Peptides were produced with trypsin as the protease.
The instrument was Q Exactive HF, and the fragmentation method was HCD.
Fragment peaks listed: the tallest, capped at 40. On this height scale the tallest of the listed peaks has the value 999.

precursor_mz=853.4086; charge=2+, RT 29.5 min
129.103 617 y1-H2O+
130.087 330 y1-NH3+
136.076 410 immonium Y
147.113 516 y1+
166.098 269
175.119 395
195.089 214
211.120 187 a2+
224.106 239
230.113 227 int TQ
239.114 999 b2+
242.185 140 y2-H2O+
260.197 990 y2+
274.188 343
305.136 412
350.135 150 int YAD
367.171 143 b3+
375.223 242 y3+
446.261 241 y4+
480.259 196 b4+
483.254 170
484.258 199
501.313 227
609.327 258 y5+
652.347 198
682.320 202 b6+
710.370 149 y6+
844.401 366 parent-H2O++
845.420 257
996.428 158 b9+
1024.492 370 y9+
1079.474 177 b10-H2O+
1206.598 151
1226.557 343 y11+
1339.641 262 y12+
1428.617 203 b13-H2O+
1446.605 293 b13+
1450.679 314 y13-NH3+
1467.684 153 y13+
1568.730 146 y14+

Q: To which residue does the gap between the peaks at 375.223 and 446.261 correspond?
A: Measured gap 71.038 versus residue mass 71.037: a match to alanine (A).

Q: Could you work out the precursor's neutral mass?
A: 1704.803 Da; that is (m/z − 1.00728) times 2.

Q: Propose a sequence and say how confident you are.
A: HTQLSDGQETYADLK (confidence 99%)

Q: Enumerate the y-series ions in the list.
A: y1, y2, y3, y4, y5, y6, y9, y11, y12, y13 and y14.

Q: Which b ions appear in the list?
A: b2, b3, b4, b6, b9 and b13.

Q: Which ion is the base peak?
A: The peak at m/z 239.114 comes from b2+, that is, the first 2 residues (HT), charge 1+.